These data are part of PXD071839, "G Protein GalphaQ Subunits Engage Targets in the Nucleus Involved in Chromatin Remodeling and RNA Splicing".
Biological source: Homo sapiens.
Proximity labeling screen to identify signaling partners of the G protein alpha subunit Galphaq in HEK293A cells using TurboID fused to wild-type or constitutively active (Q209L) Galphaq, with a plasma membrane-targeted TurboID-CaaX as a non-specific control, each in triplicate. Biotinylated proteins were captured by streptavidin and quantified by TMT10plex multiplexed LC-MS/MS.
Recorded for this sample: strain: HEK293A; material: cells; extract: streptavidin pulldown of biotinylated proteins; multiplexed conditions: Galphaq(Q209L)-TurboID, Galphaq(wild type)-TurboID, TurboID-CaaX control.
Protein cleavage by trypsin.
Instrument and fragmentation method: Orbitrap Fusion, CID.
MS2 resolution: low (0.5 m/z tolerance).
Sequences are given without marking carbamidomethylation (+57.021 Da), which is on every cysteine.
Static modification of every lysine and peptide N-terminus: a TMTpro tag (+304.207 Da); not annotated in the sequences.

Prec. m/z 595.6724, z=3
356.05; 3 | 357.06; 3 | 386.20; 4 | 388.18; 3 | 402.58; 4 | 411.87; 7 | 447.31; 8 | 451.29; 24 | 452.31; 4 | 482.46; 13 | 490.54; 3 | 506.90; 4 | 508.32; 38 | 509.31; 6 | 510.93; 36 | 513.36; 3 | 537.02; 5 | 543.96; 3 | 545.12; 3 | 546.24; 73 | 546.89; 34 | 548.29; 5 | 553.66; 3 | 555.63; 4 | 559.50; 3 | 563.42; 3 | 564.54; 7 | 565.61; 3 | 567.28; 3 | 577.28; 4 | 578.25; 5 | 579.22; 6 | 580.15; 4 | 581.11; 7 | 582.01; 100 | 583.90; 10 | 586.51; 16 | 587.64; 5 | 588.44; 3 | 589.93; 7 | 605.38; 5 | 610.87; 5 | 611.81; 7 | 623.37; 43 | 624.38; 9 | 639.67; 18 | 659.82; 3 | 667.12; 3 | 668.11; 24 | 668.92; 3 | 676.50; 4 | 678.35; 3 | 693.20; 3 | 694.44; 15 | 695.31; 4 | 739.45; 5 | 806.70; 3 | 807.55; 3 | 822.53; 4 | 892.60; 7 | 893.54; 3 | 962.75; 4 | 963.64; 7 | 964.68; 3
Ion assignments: {"447.31": "y7^2", "451.29": "y1", "452.31": "y1 isotope", "482.46": "b6^2", "508.32": "y2", "509.31": "y2 isotope", "510.93": "b7^2", "546.24": "b8^2", "567.28": "b2", "582.01": "b9^2", "605.38": "y3-H2O", "623.37": "y3", "624.38": "y3 isotope", "639.67": "b10^2", "668.11": "b11^2", "694.44": "y4", "695.31": "y4 isotope", "822.53": "y6", "892.60": "b5", "963.64": "b6", "964.68": "b6 isotope"}
Proposed peptide: YVDPLAGAADGK, probability 99%
Formula: C68[13C]14H131N15[15N]4O24 | Theoretical neutral mass: 1783.9965 Da | Precursor mass error: -0.7 ppm | Matched intensity: 67% | Taxon: Homo sapiens | Measured neutral mass: 1783.995 Da